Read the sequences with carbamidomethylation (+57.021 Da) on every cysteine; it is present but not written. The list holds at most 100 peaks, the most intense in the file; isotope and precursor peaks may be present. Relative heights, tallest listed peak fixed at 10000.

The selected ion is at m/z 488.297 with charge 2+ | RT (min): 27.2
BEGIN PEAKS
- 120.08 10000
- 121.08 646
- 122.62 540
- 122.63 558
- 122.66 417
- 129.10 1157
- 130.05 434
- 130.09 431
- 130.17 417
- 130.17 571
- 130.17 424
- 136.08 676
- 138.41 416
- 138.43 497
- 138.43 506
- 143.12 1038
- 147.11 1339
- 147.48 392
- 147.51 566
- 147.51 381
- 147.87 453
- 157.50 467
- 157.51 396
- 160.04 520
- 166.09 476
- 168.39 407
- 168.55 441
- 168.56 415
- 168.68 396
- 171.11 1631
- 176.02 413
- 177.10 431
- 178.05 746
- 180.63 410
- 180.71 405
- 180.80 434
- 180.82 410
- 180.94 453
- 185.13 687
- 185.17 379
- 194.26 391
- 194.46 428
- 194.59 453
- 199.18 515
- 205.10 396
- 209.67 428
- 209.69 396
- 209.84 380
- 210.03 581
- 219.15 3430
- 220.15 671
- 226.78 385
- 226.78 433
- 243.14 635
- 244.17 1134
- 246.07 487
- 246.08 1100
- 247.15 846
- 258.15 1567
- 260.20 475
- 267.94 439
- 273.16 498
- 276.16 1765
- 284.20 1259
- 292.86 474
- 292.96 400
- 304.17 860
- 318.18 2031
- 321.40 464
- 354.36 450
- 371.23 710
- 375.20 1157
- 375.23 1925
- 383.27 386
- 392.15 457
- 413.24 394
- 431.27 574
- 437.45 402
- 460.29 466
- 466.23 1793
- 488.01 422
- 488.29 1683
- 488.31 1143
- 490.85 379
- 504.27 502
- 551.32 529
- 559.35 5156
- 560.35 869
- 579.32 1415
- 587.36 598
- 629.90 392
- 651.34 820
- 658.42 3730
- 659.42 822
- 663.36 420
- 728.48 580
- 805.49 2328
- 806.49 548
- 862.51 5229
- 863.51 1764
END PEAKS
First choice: LGFVALVEK
Probability correct: 0.99
Other possibilities: none close
Mods: none
Monoisotopic mass: 974.5801 Da
Intensity explained: 59%
Cleavages seen: 7 of 8
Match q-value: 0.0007
Observed mass: 974.579 Da
Residues the ladder does not order: A5-L6
Peak assignments:
ion	m/z
y1	147.11
y2	276.16
y3	375.23
y5	559.35
y6	658.42
y7	805.49
y8	862.51
b2	171.11
b3	318.18
y1-H2O	129.10
y1-NH3	130.09
y2-H2O	258.15
a2	143.12
internal GF-CO	177.10
internal AL	185.13
internal GF	205.10
internal FV-CO	219.15
internal FV	247.15
internal VAL	284.20
internal GFV	304.17
internal GFVA	375.20
internal VALV	383.27
internal ALVE	413.24
internal FVAL	431.27
immonium F	120.08
immonium F 13C	121.08
internal FV-CO 13C	220.15
y5 13C	560.35
y6 13C	659.42
y7 13C	806.49
y8 13C	863.51

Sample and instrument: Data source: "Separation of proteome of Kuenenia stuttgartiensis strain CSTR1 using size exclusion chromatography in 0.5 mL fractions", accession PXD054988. Species sampled: Candidatus Kuenenia stuttgartensis. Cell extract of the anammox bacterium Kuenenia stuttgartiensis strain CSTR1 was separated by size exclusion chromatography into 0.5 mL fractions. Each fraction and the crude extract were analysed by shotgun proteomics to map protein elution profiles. French press lysis, SEC (Superdex 200, 100 mM ammonium bicarbonate), GAPDH internal standard, DTT/IAA, trypsin digestion, C18 desalting, nano-LC-MS/MS on Orbitrap Fusion, 60 min gradient. Sample details: run type: fraction series; strain: CSTR1; material: cell extract; extract: size exclusion fraction F4 (0.5 mL); fraction: F4. Digestion: trypsin. For these measurements the instrument was Orbitrap Fusion and fragmentation was done by HCD.